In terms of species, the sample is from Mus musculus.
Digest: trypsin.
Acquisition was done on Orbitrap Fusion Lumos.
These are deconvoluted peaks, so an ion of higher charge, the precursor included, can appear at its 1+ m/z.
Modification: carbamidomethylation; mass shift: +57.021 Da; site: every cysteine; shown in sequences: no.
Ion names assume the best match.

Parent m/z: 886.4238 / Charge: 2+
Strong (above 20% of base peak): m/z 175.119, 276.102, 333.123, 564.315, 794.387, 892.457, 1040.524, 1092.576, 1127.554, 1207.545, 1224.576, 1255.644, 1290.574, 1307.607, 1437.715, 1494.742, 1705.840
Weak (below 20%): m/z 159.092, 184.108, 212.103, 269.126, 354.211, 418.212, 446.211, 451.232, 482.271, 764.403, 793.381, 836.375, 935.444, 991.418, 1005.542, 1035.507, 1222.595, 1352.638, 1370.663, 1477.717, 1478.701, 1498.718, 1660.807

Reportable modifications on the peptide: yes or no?
No, none to report.

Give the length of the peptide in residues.
It has 14 residues.

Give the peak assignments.
892.457 y(7)
1092.576 y(9)
175.119 y(1)
1255.644 y(10)
1370.663 y(11)
991.418 b(8)-NH3
1005.542 y(8)
764.403 y(6)
1498.718 y(12)
1352.638 y(11)-H2O

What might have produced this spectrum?
LCQDYSLQFTNLNR
Probability correct: 0.99

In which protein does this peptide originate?
X-linked lymphocyte-regulated protein 3B (Xlr3b, Q6P205), residues 113 to 126; number of other genes with the same peptide: 2.

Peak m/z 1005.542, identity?
At m/z 1005.542: y(8), corresponding to the last 8 residues (LQFTNLNR), charge 1+.